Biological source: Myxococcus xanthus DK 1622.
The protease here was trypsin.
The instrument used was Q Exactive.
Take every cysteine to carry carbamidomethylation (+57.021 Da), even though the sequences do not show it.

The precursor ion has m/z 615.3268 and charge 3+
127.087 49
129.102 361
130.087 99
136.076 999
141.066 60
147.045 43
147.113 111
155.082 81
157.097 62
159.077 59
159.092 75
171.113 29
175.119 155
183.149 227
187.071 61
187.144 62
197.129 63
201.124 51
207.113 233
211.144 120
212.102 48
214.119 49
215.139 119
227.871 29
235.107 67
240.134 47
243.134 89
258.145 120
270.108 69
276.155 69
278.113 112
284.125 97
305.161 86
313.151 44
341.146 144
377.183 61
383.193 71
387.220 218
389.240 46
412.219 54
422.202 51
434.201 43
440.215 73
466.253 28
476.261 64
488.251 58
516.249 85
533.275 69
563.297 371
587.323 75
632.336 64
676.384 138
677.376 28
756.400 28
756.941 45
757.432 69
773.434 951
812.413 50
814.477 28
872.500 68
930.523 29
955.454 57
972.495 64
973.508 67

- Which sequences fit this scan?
  GVYNVVGPGEVPLSAVMR
Est. probability: 0.99

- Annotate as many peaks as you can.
  y1 175.119; y4 476.261; y5 563.297; y6 676.384; y7 773.434; y7++ 387.220; y8 872.500; b2 157.097; b4 434.201; b5 533.275; b6 632.336; b10 972.495; y7-NH3 756.400; b5-NH3 516.249; b10-NH3 955.454; a2 129.102; int(GP-CO) 127.087; int(SA-H2O) 141.066; int(GP) 155.082; int(SA) 159.077; int(AV) 171.113; int(PL-CO) 183.149; int(GE) 187.071; int(VP) 197.129; int(LS) 201.124; int(PL) 211.144; int(GPG) 212.102; int(NV) 214.119; int(SAV-H2O) 240.134; int(SAV) 258.145; int(YN) 278.113; int(PGE) 284.125; int(GPGE) 341.146; int(VYN) 377.183; int(PGEV) 383.193; immonium Y 136.076

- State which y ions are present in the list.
  y1, y4, y5, y6, y7 and y8.

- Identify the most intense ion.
  Peak at m/z 136.076, assigned immonium Y: the immonium ion of tyrosine.

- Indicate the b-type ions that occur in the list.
  b2, b4, b5, b6 and b10.

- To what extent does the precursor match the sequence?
  A theoretical m/z of 615.3293 puts the error at -4.1 ppm.